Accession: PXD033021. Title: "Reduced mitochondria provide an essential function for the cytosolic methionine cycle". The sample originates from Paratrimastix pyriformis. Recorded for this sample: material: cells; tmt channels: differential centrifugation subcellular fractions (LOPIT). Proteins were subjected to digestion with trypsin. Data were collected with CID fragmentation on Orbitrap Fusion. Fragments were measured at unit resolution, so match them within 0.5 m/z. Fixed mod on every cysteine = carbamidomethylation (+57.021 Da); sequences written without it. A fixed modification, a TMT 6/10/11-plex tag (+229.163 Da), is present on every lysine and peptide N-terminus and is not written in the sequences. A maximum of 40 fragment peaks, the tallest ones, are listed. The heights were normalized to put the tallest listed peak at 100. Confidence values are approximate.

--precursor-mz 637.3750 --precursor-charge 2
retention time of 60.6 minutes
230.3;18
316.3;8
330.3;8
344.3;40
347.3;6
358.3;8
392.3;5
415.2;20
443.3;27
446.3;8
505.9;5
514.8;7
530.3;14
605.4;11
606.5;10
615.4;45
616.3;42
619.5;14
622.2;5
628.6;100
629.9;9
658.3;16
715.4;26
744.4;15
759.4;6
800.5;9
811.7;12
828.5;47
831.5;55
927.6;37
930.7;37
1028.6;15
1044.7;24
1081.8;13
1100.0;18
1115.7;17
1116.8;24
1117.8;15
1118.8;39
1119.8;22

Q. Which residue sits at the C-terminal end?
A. R, arginine.

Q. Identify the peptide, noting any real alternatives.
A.
- NVSQGIVTAR, secure

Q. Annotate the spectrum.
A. 316.3 = a1, 330.3 = y3-17, 344.3 = b1, 347.3 = y3, 443.3 = b2, 446.3 = y4, 530.3 = b3, 628.6 = prec-18^2+, 658.3 = b4, 715.4 = b5, 744.4 = y7, 800.5 = a6, 828.5 = b6, 831.5 = y8, 927.6 = b7, 930.7 = y9, 1028.6 = b8

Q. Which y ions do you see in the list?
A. y3, y4, y7, y8 and y9.

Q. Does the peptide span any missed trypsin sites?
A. Zero.

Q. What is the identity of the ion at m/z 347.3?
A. What appears at m/z 347.3 is y3, namely the last 3 residues (TAR), charge 1+.